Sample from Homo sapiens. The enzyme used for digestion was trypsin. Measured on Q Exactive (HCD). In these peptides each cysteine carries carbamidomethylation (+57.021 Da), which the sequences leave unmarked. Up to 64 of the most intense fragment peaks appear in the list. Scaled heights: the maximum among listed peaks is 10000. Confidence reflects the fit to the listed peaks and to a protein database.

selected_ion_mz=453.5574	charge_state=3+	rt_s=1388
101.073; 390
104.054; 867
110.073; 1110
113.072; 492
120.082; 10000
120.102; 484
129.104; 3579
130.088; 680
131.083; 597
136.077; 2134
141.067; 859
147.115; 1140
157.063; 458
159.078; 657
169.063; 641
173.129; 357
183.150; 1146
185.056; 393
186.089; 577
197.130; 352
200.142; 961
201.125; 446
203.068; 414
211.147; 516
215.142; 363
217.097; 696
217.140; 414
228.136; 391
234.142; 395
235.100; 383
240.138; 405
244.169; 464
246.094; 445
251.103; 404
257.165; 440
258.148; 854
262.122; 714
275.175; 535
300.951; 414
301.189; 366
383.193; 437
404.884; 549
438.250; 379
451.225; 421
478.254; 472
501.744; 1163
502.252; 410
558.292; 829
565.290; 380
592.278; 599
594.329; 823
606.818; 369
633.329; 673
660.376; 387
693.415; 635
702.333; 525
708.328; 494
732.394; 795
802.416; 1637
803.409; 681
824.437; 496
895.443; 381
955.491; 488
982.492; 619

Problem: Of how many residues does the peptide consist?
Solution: Its length is 13 residues.

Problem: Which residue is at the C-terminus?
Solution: Lysine, symbol K.

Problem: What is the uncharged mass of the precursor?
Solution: The value is 1357.650 Da, the product of (m/z − 1.00728) and 3.

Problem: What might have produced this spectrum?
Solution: GTNMMMVGVHGPK
ID confidence: confident, 99%
Runners-up: nothing close

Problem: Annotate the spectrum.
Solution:
129.104,y1-H2O
147.115,y1
110.073,imm H
104.054,imm M
141.067,b2-H2O
594.329,y6
130.088,y1-NH3
159.078,b2
693.415,y7
592.278,y11-NH3²⁺
131.083,a2
824.437,y8
955.491,y9
478.254,y9²⁺
244.169,y2
438.250,y4
301.189,y3